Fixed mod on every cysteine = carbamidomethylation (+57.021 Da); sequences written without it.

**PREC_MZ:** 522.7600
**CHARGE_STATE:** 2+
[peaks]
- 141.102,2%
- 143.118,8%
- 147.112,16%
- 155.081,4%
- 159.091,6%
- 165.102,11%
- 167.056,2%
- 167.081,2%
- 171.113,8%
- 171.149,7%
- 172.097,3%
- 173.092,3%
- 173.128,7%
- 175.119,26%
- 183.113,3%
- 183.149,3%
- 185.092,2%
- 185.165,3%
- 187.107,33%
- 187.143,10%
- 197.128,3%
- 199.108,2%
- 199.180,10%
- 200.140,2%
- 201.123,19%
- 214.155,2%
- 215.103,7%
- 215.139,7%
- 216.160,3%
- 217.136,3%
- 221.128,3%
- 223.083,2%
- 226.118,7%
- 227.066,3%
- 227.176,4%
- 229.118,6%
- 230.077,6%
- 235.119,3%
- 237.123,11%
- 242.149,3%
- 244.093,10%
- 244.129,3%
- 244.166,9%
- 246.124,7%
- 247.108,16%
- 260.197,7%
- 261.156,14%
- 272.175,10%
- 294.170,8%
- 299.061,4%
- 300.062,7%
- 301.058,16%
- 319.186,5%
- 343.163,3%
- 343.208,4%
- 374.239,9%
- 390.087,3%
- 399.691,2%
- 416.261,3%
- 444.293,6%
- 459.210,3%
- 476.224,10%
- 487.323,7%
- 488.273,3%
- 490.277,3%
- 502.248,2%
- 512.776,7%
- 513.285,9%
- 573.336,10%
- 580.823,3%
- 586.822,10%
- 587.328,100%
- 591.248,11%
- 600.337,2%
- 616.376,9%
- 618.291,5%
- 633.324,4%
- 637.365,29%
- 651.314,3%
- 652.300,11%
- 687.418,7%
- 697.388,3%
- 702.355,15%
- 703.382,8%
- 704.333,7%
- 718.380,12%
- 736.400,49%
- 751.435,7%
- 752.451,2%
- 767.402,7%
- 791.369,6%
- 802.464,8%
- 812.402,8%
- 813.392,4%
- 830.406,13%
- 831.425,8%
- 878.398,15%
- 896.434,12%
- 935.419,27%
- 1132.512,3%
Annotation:
175.119 y1
187.107 a2
215.103 b2
272.175 y2
294.170 y5^2+
343.163 b3
343.208 y3
490.277 y4
587.328 y5
702.355 y6
812.402 y7-H2O
813.392 y7-NH3
830.406 y7
Putative IDs:
1. DVQDPFAPR (prob. 0.99)
Molecular formula: C46H69N13O15; Monoisotopic mass: 1043.5036 Da; Cleavages seen: 7 of 8; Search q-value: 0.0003; Observed mass: 1043.505 Da; Order not shown by the fragments: D1-V2

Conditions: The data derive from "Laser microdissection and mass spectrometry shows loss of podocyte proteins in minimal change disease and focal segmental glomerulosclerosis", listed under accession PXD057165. Sample species: Homo sapiens. Observational proteomic study comparing podocyte proteins in laser-microdissected glomeruli from kidney biopsies of adults with minimal change disease and primary focal segmental glomerulosclerosis against membranous nephropathy (proteinuric control) and time-zero kidney transplant biopsies (nonproteinuric control). Each case was processed and analysed separately by label-free LC-MS/MS. Sample details: material: kidney glomeruli (laser-microdissected, FFPE biopsy); clinical group: membranous nephropathy. Protease: trypsin. The instrument in this experiment was Q Exactive.